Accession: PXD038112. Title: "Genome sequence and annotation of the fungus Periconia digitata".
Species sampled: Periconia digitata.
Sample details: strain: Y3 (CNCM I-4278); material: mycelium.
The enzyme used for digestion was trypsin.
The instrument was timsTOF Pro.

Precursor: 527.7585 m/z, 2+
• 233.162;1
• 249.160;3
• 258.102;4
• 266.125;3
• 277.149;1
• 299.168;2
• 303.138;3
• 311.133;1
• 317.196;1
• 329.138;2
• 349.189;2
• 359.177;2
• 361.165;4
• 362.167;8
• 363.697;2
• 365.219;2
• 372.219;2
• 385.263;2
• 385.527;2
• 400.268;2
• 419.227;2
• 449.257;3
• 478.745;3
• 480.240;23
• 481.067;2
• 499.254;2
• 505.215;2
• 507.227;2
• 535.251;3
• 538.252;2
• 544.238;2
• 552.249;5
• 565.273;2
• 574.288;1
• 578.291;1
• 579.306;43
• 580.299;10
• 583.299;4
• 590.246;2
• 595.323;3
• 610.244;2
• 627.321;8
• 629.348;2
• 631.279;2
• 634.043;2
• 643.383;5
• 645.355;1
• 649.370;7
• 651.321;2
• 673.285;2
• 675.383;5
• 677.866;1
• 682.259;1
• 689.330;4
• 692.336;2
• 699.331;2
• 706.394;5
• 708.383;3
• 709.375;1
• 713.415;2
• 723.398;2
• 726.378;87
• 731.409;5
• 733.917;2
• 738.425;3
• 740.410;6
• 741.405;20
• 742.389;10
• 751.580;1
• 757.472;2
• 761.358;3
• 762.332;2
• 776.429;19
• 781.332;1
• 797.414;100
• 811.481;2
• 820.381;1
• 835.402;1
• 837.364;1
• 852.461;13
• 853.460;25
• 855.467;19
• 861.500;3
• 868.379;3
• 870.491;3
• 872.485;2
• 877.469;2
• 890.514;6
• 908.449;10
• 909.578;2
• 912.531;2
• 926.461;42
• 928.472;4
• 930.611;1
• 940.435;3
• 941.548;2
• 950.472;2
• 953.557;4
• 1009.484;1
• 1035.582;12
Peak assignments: y3 at 365.219 | y4 at 480.240 | y5 at 579.306 | y6 at 726.378 | y6++ at 363.697 | y7 at 797.414 | y8 at 926.461 | y9++ at 499.254 | b3 at 258.102 | b4 at 329.138 | b8 at 837.364 | y6-H2O at 708.383 | y8-H2O at 908.449 | b4-H2O at 311.133 | int. FVD at 362.167
Proposed sequence: GAEAFVDFAK (confidence 99%)
Elemental formula: C49H71N11O15
Calculated monoisotopic mass: 1053.5131 Da
Precursor mass error: -10.1 ppm
Bonds covered: 8 of 9
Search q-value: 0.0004
Protein: alcohol dehydrogenase (PDIGIT_LOCUS2029, A0A9W4U311)
Location: 217-226
Peptide ends: one end was not made by the enzyme